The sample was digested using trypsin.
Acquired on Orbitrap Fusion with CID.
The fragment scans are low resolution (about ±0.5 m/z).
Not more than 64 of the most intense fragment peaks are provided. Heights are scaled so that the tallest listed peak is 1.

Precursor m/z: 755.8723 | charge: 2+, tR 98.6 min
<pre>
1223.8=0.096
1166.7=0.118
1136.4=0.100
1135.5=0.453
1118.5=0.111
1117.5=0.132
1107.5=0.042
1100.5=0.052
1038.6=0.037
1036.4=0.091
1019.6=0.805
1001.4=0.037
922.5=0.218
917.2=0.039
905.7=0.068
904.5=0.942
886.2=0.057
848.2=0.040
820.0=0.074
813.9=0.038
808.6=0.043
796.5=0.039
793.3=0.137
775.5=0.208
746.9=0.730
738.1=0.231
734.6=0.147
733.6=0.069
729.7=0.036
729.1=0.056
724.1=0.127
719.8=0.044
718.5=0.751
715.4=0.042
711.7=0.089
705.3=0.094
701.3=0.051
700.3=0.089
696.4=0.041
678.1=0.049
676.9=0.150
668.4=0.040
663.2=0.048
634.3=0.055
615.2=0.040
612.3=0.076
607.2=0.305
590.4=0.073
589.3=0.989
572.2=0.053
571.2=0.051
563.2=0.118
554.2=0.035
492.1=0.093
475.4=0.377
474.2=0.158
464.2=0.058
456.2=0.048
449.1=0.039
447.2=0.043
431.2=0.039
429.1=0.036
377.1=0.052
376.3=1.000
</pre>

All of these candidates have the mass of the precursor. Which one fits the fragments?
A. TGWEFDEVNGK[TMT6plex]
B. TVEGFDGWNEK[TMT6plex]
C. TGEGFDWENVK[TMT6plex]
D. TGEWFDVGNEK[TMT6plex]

Answer: C
The counts of b and y ions that match are 7 for A, 4 for B, 17 for C and 8 for D.

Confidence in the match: 0.99
Annotation: 376.3 y1; 377.1 y1 iso1; 474.2 b5-H2O; 475.4 y2; 492.1 b5; 589.3 y3; 590.4 y3 iso1; 607.2 b6; 612.3 y8++; 676.9 y9++; 705.3 y10++; 718.5 y4; 746.9 prec-H2O++; 775.5 b7-H2O; 793.3 b7; 904.5 y5; 922.5 b8; 1019.6 y6; 1036.4 b9; 1107.5 a10; 1117.5 b10-H2O; 1135.5 b10; 1136.4 b10 iso1; 1166.7 y7; 1223.8 y8